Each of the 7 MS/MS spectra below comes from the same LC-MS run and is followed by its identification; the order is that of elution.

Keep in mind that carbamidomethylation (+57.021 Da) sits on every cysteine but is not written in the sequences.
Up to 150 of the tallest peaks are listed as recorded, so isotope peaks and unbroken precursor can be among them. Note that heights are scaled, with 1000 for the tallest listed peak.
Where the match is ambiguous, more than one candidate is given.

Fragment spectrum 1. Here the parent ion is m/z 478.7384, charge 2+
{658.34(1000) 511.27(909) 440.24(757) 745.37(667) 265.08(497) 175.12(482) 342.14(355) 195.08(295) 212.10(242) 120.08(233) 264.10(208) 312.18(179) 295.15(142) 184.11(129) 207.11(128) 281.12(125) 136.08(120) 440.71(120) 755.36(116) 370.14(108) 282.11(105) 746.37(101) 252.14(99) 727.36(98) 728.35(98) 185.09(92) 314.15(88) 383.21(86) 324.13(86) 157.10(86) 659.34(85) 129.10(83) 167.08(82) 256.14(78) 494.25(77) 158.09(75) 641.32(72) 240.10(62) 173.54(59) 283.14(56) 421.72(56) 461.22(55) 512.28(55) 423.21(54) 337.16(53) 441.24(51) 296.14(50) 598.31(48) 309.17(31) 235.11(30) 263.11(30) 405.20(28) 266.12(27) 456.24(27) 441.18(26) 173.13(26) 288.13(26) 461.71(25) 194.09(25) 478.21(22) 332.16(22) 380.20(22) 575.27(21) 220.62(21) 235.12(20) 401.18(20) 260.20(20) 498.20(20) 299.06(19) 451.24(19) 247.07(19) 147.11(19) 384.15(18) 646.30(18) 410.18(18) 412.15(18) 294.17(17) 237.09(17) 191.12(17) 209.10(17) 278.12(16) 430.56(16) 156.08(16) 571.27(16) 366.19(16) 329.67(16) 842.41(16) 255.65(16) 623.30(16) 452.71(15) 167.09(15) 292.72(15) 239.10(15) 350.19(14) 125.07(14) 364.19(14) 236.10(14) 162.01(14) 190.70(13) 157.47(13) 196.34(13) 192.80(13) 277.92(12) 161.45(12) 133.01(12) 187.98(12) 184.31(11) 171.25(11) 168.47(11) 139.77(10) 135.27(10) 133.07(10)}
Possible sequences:
#1 NPSFAGAHR | confident
Calculated mass: 955.4624 Da; Precursor mass error: -0.2 ppm; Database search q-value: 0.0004
Annotation: y1 175.12, y2 312.18, y3 383.21, y4 440.24, y4^2+ 220.62, y5 511.27, y5^2+ 256.14, y6 658.34, y6^2+ 329.67, y7 745.37, y8^2+ 421.72, b2 212.10, y1-NH3 158.09, y2-H2O 294.17, y2-NH3 295.15, y3-NH3 366.19, y4-NH3 423.21, y5-NH3 494.25, y6-NH3 641.32, y7-H2O 727.36, y7-NH3 728.35, y7-H2O^2+ 364.19, b2-H2O 194.09, b2-NH3 195.08, b3-H2O 281.12, b3-NH3 282.11, a2 184.11, internal PS-CO 157.10, internal PS-H2O 167.08, internal PS 185.09, internal SF-CO 207.11, internal AH 209.10, internal SF 235.11, internal GAH 266.12, internal PSF-H2O 314.15, internal PSF 332.16, internal AGAH 337.16, imm(F) 120.08, y4 isotope 441.24, y5 isotope 512.28, y6 isotope 659.34, y7 isotope 746.37

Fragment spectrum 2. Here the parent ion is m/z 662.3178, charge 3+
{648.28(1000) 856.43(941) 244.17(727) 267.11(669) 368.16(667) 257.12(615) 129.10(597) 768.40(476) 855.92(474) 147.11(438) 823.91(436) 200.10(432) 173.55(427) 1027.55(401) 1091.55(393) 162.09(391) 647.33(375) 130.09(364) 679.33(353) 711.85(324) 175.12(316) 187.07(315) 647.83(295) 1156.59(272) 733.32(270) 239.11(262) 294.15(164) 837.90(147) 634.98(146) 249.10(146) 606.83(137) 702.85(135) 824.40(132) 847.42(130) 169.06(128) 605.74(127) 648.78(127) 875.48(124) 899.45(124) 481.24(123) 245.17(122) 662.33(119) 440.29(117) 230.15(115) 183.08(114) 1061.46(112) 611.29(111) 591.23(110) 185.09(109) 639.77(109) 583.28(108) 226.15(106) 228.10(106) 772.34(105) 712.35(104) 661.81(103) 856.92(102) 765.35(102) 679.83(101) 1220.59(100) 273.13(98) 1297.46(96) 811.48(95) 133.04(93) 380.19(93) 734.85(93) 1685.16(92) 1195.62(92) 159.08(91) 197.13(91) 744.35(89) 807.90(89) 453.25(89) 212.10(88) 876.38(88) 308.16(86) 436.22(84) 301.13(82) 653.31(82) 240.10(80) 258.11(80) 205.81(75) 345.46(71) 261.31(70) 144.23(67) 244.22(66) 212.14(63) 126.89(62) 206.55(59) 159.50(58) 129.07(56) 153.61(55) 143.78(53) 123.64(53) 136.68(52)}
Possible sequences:
#1 EGAQLEHESEGGRTPLM(ox)K | fairly confident
Calculated mass: 1983.9320 Da; Precursor mass error: -0.2 ppm; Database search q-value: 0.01
Annotation: y1 147.11, y2 294.15, y8 875.48, y10 1091.55, y11 1220.59, y12^2+ 679.33, b2 187.07, b3 258.11, b7 765.35, y1-H2O 129.10, y1-NH3 130.09, y2-CH4SO 230.15, y4-CH4SO 440.29, y8-CH4SO 811.48, y10-CH4SO 1027.55, y11-CH4SO 1156.59, y12-CH4SO^2+ 647.33, y13-H2O^2+ 734.85, b2-H2O 169.06, b3-H2O 240.10, b4-H2O 368.16, b5-H2O 481.24, b8-H2O 876.38, a2 159.08, internal GAQ 257.12, internal LEH 380.19, y12-CH4SO^2+ isotope 647.83, y12^2+ isotope 679.83

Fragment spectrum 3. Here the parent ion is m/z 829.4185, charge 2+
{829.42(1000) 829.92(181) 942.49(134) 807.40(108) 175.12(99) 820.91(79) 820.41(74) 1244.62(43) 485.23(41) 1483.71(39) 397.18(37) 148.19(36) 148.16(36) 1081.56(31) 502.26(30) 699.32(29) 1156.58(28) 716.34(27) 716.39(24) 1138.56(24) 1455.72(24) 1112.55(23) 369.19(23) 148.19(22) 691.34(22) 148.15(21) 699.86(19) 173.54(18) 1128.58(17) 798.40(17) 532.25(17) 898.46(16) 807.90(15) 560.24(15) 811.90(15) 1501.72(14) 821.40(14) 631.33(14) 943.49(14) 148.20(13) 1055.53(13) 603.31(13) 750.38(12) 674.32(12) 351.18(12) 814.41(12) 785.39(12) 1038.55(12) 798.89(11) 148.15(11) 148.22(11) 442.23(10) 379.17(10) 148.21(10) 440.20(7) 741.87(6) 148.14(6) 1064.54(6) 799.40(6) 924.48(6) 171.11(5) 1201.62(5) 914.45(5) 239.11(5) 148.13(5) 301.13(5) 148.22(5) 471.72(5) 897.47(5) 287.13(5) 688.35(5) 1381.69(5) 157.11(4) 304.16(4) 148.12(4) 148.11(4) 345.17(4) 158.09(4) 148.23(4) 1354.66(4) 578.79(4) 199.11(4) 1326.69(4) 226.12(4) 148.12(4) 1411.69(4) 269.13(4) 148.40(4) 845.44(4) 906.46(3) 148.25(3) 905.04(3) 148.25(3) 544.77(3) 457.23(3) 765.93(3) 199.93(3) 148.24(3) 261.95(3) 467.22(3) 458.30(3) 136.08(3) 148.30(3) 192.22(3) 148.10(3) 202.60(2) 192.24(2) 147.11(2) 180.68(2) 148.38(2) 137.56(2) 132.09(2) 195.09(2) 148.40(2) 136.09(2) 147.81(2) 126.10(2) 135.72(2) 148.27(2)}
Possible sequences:
#1 ASTHYRPELTPTER | confident
Calculated mass: 1656.8220 Da; Precursor mass error: +0.3 ppm; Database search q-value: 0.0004
Annotation: y1 175.12, y2 304.16, y4 502.26, y5 603.31, y6 716.39, y7 845.44, y8 942.49, y10^2+ 631.33, y11^2+ 699.86, y12^2+ 750.38, b4 397.18, b5 560.24, b6 716.34, b8^2+ 471.72, b9 1055.53, b10 1156.58, b10^2+ 578.79, b12 1354.66, b13 1483.71, y1-H2O 157.11, y1-NH3 158.09, y2-NH3 287.13, y4-NH3 485.23, y8-H2O 924.48, y9-NH3 1081.56, y10-NH3 1244.62, y11-NH3 1381.69, y11-NH3^2+ 691.34, y12-NH3^2+ 741.87, y13-NH3^2+ 785.39, b4-H2O 379.17, b6-NH3 699.32, b10-H2O 1138.56, a4 369.19, a5 532.25, a6 688.35, a10 1128.58, a13 1455.72, p-H2O^2+ 820.41, p^2+ 829.42, internal TP-CO 171.11, internal TP 199.11, internal TH 239.11, internal HY 301.13, imm(Y) 136.08, p^2+ isotope 829.92, y8 isotope 943.49

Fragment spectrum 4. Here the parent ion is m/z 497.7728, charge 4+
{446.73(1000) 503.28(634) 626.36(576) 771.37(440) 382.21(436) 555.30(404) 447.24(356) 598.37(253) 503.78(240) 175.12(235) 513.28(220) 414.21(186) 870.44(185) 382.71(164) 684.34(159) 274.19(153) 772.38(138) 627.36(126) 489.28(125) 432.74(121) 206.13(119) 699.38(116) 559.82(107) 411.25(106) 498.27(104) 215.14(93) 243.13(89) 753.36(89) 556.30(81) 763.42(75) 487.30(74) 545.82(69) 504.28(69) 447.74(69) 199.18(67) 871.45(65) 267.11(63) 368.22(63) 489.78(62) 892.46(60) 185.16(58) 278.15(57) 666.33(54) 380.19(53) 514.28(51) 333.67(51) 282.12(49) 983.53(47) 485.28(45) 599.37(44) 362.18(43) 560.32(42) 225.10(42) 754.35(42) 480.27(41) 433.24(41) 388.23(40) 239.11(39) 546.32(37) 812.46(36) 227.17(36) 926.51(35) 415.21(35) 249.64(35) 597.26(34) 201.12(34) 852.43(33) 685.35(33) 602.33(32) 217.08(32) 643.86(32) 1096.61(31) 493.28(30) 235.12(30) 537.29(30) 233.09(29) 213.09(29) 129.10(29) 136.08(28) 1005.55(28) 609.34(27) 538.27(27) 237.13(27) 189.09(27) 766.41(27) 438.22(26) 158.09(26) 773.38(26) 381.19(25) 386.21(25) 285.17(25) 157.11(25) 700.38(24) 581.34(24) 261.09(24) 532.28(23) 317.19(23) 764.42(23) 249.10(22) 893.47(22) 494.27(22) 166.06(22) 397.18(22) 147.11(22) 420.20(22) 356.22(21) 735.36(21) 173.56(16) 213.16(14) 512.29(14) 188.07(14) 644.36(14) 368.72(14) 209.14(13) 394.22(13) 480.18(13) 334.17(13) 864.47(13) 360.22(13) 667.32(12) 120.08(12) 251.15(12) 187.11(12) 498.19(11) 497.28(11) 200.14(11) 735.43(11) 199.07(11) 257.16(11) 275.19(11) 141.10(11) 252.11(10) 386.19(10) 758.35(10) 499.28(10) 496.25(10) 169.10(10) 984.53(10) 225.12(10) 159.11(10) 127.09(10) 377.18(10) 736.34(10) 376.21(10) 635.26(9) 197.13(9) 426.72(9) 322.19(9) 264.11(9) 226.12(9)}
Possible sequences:
#1 RQEVIHELIVSEGSHVR | confident
Calculated mass: 1987.0599 Da; Precursor mass error: +1.1 ppm; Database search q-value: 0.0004
Annotation: y1 175.12, y2 274.19, y3 411.25, y3^2+ 206.13, y4^2+ 249.64, y5 555.30, y5^2+ 278.15, y6 684.34, y7 771.37, y7^2+ 386.19, y8 870.44, y9 983.53, y10 1096.61, b2 285.17, b3 414.21, b4 513.28, b5 626.36, b6 763.42, b6^2+ 382.21, b7 892.46, b7^2+ 446.73, b8 1005.55, b8^2+ 503.28, b9^2+ 559.82, y1-H2O 157.11, y1-NH3 158.09, y2-NH3 257.16, y3-NH3 394.22, y4-H2O 480.27, y5-H2O 537.29, y5-NH3 538.27, y6-H2O 666.33, y6-NH3 667.32, y6-H2O^2+ 333.67, y7-H2O 753.36, y7-H2O^2+ 377.18, y8-H2O 852.43, y8-H2O^2+ 426.72, b3-NH3 397.18, b7-NH3^2+ 438.22, b8-H2O^2+ 494.27, b11-H2O^2+ 643.86, a3 386.21, a4 485.28, a5 598.37, a6 735.43, a7 864.47, internal VS-CO 159.11, internal VS-H2O 169.10, internal VI-CO 185.16, internal VS 187.11, internal SE-CO 189.09, internal SE-H2O 199.07, internal LI-CO 199.18, internal HV-CO 209.14, internal VI 213.16, internal EL-CO 215.14, internal SE 217.08, internal SH 225.10, internal EL-H2O 225.12, internal LI 227.17, internal HV 237.13, internal HE-CO 239.11, internal EL 243.13, internal HE-H2O 249.10, internal IH 251.15, internal GSH-H2O 264.11, internal HE 267.11, internal GSH 282.12, internal ELI 356.22, internal IHE-H2O 362.18, internal IHE 380.19, internal GSHV 381.19, internal IHEL 493.28, y2 isotope 275.19, y6-H2O^2+ isotope 334.17, b6^2+ isotope 382.71, b3 isotope 415.21, b7^2+ isotope 447.24, b7^2+ 2nd isotope 447.74, b8^2+ isotope 503.78, b8^2+ 2nd isotope 504.28, b4 isotope 514.28, y5 isotope 556.30, b9^2+ isotope 560.32, a5 isotope 599.37, b5 isotope 627.36, b11-H2O^2+ isotope 644.36, y6 isotope 685.35, b6 isotope 764.42, y7 isotope 772.38, y7 2nd isotope 773.38, y8 isotope 871.45, b7 isotope 893.47, y9 isotope 984.53

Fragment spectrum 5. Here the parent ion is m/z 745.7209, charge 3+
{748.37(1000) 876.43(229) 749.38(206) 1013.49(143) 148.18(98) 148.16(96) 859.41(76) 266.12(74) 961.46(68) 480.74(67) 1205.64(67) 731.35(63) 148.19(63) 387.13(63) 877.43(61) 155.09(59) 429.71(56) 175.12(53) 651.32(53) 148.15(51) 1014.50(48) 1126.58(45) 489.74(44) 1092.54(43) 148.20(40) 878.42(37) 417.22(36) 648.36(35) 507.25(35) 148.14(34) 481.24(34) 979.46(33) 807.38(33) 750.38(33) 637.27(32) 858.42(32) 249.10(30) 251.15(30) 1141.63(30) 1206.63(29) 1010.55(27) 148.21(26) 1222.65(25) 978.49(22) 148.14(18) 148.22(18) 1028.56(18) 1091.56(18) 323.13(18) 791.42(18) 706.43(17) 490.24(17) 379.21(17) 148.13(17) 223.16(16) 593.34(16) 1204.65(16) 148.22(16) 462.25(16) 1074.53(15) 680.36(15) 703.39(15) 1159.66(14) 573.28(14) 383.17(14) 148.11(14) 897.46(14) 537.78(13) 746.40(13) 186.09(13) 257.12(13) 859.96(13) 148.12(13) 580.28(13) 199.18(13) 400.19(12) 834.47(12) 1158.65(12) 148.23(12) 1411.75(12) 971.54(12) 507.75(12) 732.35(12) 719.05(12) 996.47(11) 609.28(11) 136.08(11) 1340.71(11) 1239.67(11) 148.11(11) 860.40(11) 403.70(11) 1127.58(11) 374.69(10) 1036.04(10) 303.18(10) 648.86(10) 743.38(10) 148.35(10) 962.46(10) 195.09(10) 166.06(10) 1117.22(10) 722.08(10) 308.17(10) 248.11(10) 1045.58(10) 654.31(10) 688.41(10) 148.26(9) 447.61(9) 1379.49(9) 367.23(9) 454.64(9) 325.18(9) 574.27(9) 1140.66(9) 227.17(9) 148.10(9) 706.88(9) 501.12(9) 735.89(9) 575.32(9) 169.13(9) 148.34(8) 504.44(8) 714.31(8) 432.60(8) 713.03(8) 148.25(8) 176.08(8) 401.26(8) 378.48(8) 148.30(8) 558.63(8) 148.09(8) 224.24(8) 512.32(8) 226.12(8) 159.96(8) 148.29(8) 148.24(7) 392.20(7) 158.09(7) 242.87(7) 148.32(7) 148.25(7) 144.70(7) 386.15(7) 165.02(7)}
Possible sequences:
#1 QGAM(ox)LHGLATLLHQPAYNQR | confident
Calculated mass: 2234.1379 Da; Precursor mass error: +1.3 ppm; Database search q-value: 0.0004
Annotation: y1 175.12, y2 303.18, y3 417.22, y4 580.28, y5 651.32, y6 748.37, y6^2+ 374.69, y7 876.43, y8 1013.49, y8^2+ 507.25, y9 1126.58, y10 1239.67, y11 1340.71, y12 1411.75, y14^2+ 791.42, y15^2+ 859.96, b2 186.09, b3 257.12, b6 654.31, b12 1222.65, b13^2+ 680.36, y3-NH3 400.19, y6-NH3 731.35, y7-NH3 859.41, y8-NH3 996.47, b4-H2O 386.15, b4-NH3 387.13, b6-NH3 637.27, b8-NH3 807.38, b8-H2O^2+ 403.70, b9-NH3 878.42, b10-H2O 978.49, b10-NH3 979.46, b10-H2O^2+ 489.74, b11-CH4SO 1045.58, b11-H2O 1091.56, b11-NH3 1092.54, b12-CH4SO 1158.65, b12-H2O 1204.65, b12-NH3 1205.64, b14-NH3^2+ 735.89, a2 158.09, internal HG 195.09, internal LL-CO 199.18, internal LH-CO 223.16, internal QP 226.12, internal LL 227.17, internal LH 251.15, internal HQ 266.12, internal LHG 308.17, internal LHQ 379.21, imm(Y) 136.08, b10-H2O^2+ isotope 490.24, y8^2+ isotope 507.75, y6-NH3 isotope 732.35, y6 isotope 749.38, y6 2nd isotope 750.38, y7 isotope 877.43, y8 isotope 1014.50, y9 isotope 1127.58, b12-CH4SO isotope 1159.66

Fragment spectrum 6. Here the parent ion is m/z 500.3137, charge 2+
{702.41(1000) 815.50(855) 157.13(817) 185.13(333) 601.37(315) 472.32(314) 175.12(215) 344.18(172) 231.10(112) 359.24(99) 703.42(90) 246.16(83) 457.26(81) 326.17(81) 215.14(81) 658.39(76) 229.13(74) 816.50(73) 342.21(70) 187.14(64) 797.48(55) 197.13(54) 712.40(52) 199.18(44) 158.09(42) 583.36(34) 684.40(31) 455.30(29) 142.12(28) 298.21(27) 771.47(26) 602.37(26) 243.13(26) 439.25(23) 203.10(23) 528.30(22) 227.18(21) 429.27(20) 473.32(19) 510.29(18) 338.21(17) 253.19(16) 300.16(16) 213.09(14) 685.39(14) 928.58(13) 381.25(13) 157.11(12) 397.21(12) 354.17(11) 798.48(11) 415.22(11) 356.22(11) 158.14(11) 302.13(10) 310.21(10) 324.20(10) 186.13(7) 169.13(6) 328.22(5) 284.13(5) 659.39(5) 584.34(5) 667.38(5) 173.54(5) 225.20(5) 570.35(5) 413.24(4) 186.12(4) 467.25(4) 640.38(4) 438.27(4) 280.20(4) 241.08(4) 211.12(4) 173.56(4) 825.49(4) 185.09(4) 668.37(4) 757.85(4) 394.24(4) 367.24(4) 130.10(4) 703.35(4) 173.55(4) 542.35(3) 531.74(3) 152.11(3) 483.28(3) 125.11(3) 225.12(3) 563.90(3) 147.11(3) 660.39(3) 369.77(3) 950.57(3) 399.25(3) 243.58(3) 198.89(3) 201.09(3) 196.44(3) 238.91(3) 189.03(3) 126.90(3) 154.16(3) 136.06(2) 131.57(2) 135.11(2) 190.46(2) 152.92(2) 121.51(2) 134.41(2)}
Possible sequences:
#1 AIITELLAR | confident
Calculated mass: 998.6124 Da; Precursor mass error: +0.4 ppm; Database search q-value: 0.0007
Annotation: y1 175.12, y2 246.16, y3 359.24, y4 472.32, y5 601.37, y6 702.41, y7 815.50, y8 928.58, b2 185.13, b3 298.21, b5 528.30, y1-H2O 157.11, y1-NH3 158.09, y2-NH3 229.13, y3-NH3 342.21, y4-NH3 455.30, y5-H2O 583.36, y5-NH3 584.34, y6-H2O 684.40, y6-NH3 685.39, y7-H2O 797.48, y7-NH3 798.48, y7-H2O^2+ 399.25, b3-H2O 280.20, b4-H2O 381.25, b5-H2O 510.29, a2 157.13, internal IT-CO 187.14, internal IT-H2O 197.13, internal II-CO 199.18, internal TE-CO 203.10, internal TE-H2O 213.09, internal IT 215.14, internal EL-H2O 225.12, internal II 227.18, internal TE 231.10, internal EL 243.13, internal IIT-H2O 310.21, internal ITE-H2O 326.17, internal IIT 328.22, internal ELL-H2O 338.21, internal ITE 344.18, internal ELL 356.22, internal IITE 457.26, a2 isotope 158.14, b2 isotope 186.13, y4 isotope 473.32, y5 isotope 602.37, y6 isotope 703.42, y7 isotope 816.50

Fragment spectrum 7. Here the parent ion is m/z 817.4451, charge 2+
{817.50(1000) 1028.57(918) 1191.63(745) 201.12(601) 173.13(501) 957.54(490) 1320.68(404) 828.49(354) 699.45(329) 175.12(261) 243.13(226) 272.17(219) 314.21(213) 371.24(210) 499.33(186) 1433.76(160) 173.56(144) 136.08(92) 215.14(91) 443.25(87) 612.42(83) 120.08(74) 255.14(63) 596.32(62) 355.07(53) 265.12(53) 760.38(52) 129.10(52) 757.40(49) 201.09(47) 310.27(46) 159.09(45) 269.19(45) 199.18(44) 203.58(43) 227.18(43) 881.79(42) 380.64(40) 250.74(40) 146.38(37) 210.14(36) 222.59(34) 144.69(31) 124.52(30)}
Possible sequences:
#1 SLLEYAEESIKVPR | confident
Calculated mass: 1632.8723 Da; Precursor mass error: +2.1 ppm; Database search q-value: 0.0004
Annotation: y1 175.12, y2 272.17, y3 371.24, y4 499.33, y5 612.42, y6 699.45, y7 828.49, y8 957.54, y9 1028.57, y10 1191.63, y10^2+ 596.32, y11 1320.68, y12 1433.76, b2 201.12, b3 314.21, b4 443.25, y2-NH3 255.14, a2 173.13, internal LL-CO 199.18, internal AE 201.09, internal LE-CO 215.14, internal LL 227.18, internal LE 243.13, imm(Y) 136.08

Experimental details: Digestion was done with trypsin. Instrument of acquisition: Orbitrap Fusion.